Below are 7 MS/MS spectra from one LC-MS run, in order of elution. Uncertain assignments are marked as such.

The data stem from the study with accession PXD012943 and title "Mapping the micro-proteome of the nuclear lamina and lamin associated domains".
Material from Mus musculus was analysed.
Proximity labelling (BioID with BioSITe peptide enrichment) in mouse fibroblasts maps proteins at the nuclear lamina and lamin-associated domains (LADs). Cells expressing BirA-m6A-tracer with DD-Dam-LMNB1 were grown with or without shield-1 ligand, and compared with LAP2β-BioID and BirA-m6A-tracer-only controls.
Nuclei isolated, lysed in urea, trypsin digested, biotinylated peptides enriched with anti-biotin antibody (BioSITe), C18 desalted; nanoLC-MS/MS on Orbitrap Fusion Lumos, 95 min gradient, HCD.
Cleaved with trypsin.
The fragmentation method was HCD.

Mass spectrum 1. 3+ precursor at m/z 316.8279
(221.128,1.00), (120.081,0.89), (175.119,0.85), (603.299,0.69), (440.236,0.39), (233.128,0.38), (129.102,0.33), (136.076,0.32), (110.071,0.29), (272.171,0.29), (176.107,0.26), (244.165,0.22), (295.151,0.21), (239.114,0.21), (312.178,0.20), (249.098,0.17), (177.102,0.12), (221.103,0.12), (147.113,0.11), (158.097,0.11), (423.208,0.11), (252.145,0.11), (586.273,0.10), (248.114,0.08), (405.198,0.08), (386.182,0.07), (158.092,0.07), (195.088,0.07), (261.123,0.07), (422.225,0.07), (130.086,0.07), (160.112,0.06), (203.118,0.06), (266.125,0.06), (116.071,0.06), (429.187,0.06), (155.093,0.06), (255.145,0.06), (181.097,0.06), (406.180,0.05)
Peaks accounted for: y1 +R = 175.119, y2 +H = 312.178, y3 +Q = 440.236, y4 +Y = 603.299, y1-17 = 158.092, y2-17 = 295.151, y3-18 = 422.225, y3-17 = 423.208, y4-17 = 586.273, a2 = 221.128, internal PY-28 = 233.128, internal PY = 261.123, internal QH = 266.125, internal YQH = 429.187, immonium H = 110.071, immonium F = 120.081, immonium Y = 136.076
First choice: TFPYQHR
Posterior probability: 99%
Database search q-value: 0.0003

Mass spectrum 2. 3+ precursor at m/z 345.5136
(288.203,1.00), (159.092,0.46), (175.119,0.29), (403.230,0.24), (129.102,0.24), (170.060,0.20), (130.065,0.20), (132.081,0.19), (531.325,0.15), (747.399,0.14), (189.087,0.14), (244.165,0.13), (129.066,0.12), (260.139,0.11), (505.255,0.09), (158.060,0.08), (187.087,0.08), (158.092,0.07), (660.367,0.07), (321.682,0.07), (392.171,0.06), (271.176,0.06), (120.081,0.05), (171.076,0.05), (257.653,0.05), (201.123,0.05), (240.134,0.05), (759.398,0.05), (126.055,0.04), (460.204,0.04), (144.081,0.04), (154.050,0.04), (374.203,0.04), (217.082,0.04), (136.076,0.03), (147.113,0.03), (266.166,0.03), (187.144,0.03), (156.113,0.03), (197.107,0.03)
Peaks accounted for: y1 +R = 175.119, y2 +L = 288.203, y3 +D = 403.230, y4 +K = 531.325, y4^2 = 266.166, y5 +E = 660.367, y6 +S = 747.399, y6^2 = 374.203, y1-17 = 158.092, y2-17 = 271.176, y4-17^2 = 257.653, y5-18^2 = 321.682, a2 = 260.139, internal SE-28 = 189.087, internal SE = 217.082, internal SEKD = 460.204, immonium W = 159.092
First choice: TWSEKDLR
Posterior probability: 99%
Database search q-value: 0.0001 | Source protein: CUGBP Elav-like family member 1 (Celf1, P28659)

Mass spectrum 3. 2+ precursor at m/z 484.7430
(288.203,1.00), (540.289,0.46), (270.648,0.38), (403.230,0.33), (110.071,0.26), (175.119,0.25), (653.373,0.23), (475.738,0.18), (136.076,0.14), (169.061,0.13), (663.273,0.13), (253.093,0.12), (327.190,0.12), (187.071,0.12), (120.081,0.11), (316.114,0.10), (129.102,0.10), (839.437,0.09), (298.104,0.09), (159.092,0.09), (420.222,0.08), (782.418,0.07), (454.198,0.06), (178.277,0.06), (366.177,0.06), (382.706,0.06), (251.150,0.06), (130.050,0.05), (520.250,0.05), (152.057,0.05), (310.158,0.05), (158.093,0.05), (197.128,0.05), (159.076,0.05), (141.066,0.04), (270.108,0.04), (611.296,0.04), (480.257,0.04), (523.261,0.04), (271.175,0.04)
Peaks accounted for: y1 +R = 175.119, y2 +L = 288.203, y7 = 839.437, y7^2 = 420.222, y1-17 = 158.093, y2-17 = 271.175, b6-18 = 663.273, precursor-18^2 = 475.738, immonium H = 110.071
First choice: EDGHLELR
Posterior probability: 85%
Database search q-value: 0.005 | Source protein: tRNA splicing endonuclease subunit 34 (Tsen34, D3YZ84)

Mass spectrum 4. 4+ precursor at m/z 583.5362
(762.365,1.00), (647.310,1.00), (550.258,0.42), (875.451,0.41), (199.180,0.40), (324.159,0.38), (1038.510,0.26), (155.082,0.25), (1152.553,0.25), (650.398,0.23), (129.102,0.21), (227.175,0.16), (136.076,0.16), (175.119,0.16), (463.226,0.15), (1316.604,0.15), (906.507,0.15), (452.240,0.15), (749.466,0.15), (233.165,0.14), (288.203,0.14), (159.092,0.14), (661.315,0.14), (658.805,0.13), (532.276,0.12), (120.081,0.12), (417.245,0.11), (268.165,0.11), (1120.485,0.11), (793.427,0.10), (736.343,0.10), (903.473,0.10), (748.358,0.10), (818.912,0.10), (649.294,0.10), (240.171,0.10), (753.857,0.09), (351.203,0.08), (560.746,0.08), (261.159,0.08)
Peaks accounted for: y1 +R = 175.119, y4 +SSN = 463.226, y5 +S = 550.258, y6 +P = 647.310, y6^2 = 324.159, y7 +T = 748.358, b8 = 1120.485, b8^2 = 560.746, b10 +PV = 1316.604, b10^2 = 658.805, internal PGI = 268.165, internal PVPG = 351.203, immonium F = 120.081, immonium Y = 136.076, immonium W = 159.092
First choice: WFKDHYQDPVPGITPSSSNR
Posterior probability: 90%
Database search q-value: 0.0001
Probably mixed in: ILAGDKNYITEDELR (3+, m/z 583.97): b2 = 227.175, y2 = 288.203, y3 = 417.245, y4 = 532.276, y5 = 661.315, y6 = 762.365, y7 = 875.451, y8 = 1038.510, y9 = 1152.553

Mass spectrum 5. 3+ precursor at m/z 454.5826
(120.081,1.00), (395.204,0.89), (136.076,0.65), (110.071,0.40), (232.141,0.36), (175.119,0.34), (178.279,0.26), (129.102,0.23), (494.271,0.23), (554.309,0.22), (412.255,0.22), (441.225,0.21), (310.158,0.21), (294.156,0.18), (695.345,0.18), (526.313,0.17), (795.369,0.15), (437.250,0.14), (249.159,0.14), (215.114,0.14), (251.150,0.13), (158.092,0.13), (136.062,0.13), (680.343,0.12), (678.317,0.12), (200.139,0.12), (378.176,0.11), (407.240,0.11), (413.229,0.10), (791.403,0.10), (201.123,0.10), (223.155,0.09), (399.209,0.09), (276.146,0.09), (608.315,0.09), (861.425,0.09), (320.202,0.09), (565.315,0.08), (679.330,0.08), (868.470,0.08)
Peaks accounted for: y1 +R = 175.119, y2 +G = 232.141, y3 +Y = 395.204, y4 +V = 494.271, y5 +N = 608.315, y6 +S = 695.345, b4 = 441.225, b5 +L = 554.309, b8 +ISN = 868.470, y1-17 = 158.092, y2-17 = 215.114, y3-17 = 378.176, y6-17 = 678.317, y7-17 = 791.403, a4 = 413.229, a5 = 526.313, internal IS = 201.123, internal HL-28 = 223.155, internal HL = 251.150, internal GVH = 294.156, internal GVHL = 407.240, immonium H = 110.071, immonium F = 120.081, immonium Y = 136.076
First choice: FGVHLISNVYGR
Posterior probability: 99%
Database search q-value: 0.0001 | Source protein: TAR DNA-binding protein 43 (Tardbp, Q8R0B4)

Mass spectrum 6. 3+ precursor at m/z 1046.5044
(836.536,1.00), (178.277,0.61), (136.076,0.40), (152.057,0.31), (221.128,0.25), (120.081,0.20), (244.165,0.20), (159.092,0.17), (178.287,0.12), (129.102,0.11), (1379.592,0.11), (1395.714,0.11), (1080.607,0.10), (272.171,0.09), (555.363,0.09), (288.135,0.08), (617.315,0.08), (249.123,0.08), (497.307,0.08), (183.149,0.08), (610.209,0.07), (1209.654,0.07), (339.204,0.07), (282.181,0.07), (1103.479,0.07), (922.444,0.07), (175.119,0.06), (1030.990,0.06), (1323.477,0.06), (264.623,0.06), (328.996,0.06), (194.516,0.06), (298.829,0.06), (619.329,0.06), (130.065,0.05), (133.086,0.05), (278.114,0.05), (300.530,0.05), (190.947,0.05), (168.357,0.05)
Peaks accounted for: y1 +R = 175.119, y2 +P = 272.171, y5 +GII = 555.363, y8 +PLA = 836.536, y10 +ED = 1080.607, y11 +E = 1209.654, y12 +W = 1395.714, b2 +TF = 249.123, b12 = 1379.592, a2 = 221.128, internal PLA = 282.181, internal TW = 288.135, internal PLAG = 339.204, immonium F = 120.081, immonium Y = 136.076, immonium W = 159.092
First choice: TFTMEGERSPNEVYTWEEDPLAGIIPR
Posterior probability: 90%
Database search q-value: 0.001 | Source protein: Kinesin-like protein KIF11 (Kif11, Q6P9P6)

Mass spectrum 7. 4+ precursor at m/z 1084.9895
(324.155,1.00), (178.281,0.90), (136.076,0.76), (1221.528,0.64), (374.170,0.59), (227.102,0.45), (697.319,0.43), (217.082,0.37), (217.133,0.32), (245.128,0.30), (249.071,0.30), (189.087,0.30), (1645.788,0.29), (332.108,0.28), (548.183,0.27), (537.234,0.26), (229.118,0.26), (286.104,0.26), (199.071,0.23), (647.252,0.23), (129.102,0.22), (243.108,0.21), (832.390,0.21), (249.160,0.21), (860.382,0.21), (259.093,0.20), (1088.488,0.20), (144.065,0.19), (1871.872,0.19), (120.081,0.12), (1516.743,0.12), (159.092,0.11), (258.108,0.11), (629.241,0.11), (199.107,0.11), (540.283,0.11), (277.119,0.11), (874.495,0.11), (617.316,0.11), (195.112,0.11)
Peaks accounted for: y2 +DD = 249.071, y10 = 1221.528, b2 +DT = 217.082, b5 +SED = 548.183, b6 +V = 647.252, b2-18 = 199.071, b3-18 = 286.104, b6-18 = 629.241, a2 = 189.087, internal PEP = 324.155, internal SED = 332.108, internal EPF = 374.170, internal PFEY = 537.234, internal PPEPFE = 697.319, immonium F = 120.081, immonium Y = 136.076
First choice: DTSEDVEELVEPVAAHGPKIEEEEQEPEPPEPFEYIDD
Posterior probability: 60%